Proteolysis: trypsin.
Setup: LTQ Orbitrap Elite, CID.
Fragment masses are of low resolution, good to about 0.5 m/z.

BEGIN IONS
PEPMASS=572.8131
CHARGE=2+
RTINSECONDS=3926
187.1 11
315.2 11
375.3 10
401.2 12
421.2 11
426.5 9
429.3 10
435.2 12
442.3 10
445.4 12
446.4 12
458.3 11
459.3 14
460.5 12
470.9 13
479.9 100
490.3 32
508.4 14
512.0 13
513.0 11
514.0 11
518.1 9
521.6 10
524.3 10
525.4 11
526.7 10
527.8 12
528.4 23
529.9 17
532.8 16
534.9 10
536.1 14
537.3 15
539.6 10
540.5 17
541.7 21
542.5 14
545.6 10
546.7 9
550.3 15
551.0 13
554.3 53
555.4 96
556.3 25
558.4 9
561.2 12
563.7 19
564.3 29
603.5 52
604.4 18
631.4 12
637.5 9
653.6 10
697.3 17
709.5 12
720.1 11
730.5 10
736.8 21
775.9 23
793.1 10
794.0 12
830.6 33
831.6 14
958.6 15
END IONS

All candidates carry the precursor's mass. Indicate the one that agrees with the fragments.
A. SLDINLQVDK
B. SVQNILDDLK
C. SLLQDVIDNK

B, namely SVQNILDDLK.

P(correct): 0.99
Fragment ions: b2+ 187.1, b3+ 315.2, y3+ 375.3, a4+ 401.2, b4+ 429.3, y8++ 479.9, y4+ 490.3, b5-NH3+ 525.4, b5+ 542.5, y5+ 603.5, y5+ 13C 604.4, b6-H2O+ 637.5, y7+ 830.6, y7+ 13C 831.6, y8+ 958.6